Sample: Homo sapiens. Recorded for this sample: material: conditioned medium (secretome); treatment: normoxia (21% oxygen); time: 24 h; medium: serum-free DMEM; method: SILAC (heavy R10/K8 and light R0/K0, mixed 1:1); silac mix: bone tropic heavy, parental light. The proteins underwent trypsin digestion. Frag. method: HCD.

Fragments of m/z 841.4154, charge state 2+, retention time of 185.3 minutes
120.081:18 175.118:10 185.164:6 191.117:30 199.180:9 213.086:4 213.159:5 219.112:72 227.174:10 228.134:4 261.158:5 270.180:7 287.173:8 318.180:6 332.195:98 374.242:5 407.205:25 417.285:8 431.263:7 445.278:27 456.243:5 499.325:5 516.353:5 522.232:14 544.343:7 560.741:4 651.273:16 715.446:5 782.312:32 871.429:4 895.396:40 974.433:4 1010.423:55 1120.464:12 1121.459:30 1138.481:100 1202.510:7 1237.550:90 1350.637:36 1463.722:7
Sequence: AFLLVQDIMEDTMR (0.99)
Elemental formula: C73H120N18O23S2; Calculated monoisotopic mass: 1680.8215 Da; Explained intensity: 93%; Source protein: Macrophage colony-stimulating factor 1 (CSF1, P09603); Species: Homo sapiens; Neutral mass: 1680.816 Da
Peaks accounted for: 120.081 Imm-F; 175.118 y1; 185.164 int(LV-28); 191.117 a2; 199.180 int(LL-28); 213.159 int(LV); 219.112 b2; 227.174 int(LL); 228.134 int(VQ); 261.158 int(FL); 332.195 b3; 374.242 int(FLL); 407.205 y3; 417.285 a4; 445.278 b4; 456.243 int(LVQD); 516.353 a5; 522.232 y4; 544.343 b5; 560.741 y9-18^2+; 651.273 y5; 782.312 y6; 895.396 y7; 1010.423 y8; 1120.464 y9-18; 1121.459 y9-17; 1138.481 y9; 1237.550 y10; 1350.637 y11; 1463.722 y12